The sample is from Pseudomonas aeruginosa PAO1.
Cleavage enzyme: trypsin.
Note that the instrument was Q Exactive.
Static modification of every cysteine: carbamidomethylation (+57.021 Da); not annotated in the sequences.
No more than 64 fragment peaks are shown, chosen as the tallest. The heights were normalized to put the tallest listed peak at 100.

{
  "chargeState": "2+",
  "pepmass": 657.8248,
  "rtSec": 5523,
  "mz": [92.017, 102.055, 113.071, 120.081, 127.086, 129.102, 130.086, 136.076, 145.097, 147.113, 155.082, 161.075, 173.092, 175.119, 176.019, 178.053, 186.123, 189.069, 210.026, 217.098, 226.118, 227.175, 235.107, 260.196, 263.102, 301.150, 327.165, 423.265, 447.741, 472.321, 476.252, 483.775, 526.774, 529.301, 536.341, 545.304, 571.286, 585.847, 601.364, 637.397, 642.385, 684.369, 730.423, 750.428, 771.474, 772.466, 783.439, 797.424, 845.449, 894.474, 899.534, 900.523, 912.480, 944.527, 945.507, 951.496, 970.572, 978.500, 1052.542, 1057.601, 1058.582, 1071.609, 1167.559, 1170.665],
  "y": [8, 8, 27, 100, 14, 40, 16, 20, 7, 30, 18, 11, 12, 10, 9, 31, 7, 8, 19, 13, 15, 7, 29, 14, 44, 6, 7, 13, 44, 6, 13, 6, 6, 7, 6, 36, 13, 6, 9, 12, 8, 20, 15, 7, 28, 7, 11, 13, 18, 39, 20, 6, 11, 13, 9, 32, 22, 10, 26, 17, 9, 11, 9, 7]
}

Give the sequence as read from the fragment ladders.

Neutral mass 1313.635 Da (precursor m/z 657.8248, 2+).

The y ladder begins at 19.018 (water plus a proton) and is read from the C-terminus:
y1 147.113: +128.095 = K
y2 260.196: +113.083 = L/I
y3 423.265: +163.069 = Y
y4 536.341: +113.076 = L/I
y5 637.397: +101.056 = T
y6 797.424: +160.027 = C(+57.02)
y7 894.474: +97.050 = P
y8 951.496: +57.022 = G
y9 1052.542: +101.046 = T
y10 1167.559: +115.017 = D
The gap from the last y ion to the whole peptide (MH+) is 147.08, which corresponds to F

The peptide FDTGPCTLYLK is the match, with a theoretical mass of 1313.633 Da. The masses do not tell L from I, so that choice is not read from the ladders.

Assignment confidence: 0.99
Fragment matches: 120.08 (immonium F) | 127.09 (internal GP-CO) | 129.10 (y1-H2O) | 130.09 (y1-NH3) | 136.08 (immonium Y) | 147.11 (y1) | 155.08 (internal GP) | 235.11 (a2) | 260.20 (y2) | 263.10 (b2) | 423.27 (y3) | 447.74 (y7^2) | 476.25 (y8^2) | 526.77 (y9^2) | 536.34 (y4) | 637.40 (y5) | 797.42 (y6) | 894.47 (y7) | 951.50 (y8) | 1052.54 (y9) | 1167.56 (y10)